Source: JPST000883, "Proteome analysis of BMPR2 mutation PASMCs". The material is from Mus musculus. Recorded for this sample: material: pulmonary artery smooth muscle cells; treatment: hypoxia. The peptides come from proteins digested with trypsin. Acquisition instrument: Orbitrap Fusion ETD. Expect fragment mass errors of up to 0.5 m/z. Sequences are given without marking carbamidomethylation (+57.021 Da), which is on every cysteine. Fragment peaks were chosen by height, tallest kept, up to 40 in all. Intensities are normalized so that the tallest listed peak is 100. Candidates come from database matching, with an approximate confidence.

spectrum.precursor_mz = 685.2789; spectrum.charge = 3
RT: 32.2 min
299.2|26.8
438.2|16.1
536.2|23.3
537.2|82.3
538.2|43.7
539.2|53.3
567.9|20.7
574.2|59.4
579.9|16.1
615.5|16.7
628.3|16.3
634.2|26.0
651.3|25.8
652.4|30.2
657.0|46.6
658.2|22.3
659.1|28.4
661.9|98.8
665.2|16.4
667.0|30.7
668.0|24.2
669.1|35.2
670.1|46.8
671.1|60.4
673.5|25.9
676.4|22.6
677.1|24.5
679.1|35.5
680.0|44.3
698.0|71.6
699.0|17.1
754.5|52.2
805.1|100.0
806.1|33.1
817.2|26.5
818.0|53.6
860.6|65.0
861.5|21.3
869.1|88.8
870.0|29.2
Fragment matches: no ion series assigned
Match: unknown